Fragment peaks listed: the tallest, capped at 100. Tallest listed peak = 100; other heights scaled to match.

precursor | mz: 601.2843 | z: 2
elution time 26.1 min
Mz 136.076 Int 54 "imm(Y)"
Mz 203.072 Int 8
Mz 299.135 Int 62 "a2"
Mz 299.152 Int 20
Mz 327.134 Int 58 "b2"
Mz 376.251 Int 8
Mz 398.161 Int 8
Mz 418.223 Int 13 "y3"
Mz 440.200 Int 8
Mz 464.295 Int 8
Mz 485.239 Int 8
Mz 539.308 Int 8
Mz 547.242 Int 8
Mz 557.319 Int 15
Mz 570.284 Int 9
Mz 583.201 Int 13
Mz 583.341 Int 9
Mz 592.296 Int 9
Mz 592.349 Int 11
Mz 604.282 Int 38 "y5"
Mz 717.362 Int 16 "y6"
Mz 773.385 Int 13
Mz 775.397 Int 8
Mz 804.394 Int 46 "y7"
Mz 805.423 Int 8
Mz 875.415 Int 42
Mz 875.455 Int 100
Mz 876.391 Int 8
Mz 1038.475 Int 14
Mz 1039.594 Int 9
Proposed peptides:
1. YYASLGEWGR (confidence 0.99)
Mods: none; Theoretical neutral mass: 1200.5564 Da; Precursor error: -1.9 ppm; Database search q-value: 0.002; Observed mass: 1200.554 Da; Order not fixed by the main ion series: G6-E7, W8-R10

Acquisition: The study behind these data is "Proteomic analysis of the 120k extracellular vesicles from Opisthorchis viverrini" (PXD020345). Taxonomy: Opisthorchis viverrini. The sample: material: 120k extracellular vesicles from adult worm excretory/secretory products; medium: RPMI 1640 with 1% glucose; fraction: gel slice 2. Cleavage enzyme: trypsin. Mass spectrometer: TripleTOF 6600.